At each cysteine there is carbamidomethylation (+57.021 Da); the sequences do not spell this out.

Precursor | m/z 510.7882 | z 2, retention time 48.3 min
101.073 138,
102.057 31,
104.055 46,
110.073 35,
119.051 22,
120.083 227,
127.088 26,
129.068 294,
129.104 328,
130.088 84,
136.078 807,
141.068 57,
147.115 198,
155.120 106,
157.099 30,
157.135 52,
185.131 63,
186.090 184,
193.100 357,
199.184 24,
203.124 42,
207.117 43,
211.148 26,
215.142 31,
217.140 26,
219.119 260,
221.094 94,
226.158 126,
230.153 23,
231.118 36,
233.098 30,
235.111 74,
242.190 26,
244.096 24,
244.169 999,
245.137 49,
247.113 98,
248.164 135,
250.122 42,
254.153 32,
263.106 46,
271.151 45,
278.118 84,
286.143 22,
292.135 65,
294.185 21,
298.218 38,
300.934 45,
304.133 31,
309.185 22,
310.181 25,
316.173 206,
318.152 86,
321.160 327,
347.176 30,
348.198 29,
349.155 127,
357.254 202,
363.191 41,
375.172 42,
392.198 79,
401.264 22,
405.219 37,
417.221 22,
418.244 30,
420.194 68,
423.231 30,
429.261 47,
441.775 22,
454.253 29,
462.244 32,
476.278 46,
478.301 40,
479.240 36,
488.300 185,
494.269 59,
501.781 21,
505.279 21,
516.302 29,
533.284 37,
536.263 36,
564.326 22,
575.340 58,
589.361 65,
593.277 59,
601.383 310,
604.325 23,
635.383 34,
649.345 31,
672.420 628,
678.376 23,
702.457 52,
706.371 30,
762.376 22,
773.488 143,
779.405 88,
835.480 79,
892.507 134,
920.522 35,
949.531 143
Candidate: AGGYAIMLPK, probability 99%
Mods: none
Chemical formula: C47H77N11O12S
Theoretical neutral mass: 1019.5474 Da
Mass error: +14.2 ppm
Matched intensity: 70%
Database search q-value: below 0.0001
Neutral mass: 1019.562 Da
Peaks accounted for: 244.169 y2, 136.078 immonium Y, 672.420 y6, 193.100 GY-CO internal, 129.104 y1-H2O, 321.160 a4, 601.383 y5, 129.068 b2, 316.173 AIM internal, 357.254 y3, 147.115 y1, 488.300 y4, 186.090 b3, 949.531 y9, 101.073 a2, 892.507 y8, 349.155 b4, 226.158 y2-H2O, 221.094 GY internal, 278.118 GGY internal, 130.088 y1-NH3, 392.198 a5, 835.480 y7, 235.111 YA internal, 420.194 b5, 292.135 GYA internal, 185.131 AI internal, 157.135 AI-CO internal, 245.137 IM internal, 429.261 AIML internal, 104.055 immonium M, 207.117 YA-CO internal, 533.284 b6, 405.219 GYAI internal, 479.240 YAIM internal, 418.244 y7++, 348.198 YAI internal, 217.140 IM-CO internal, 211.148 LP internal, 501.781 p-H2O++

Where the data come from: Experimental condition: material: bacterial cells; medium: meat simulation medium; time: exponential growth phase. The peptides result from digestion with trypsin. Spectra were recorded on Q Exactive HF-X using HCD fragmentation.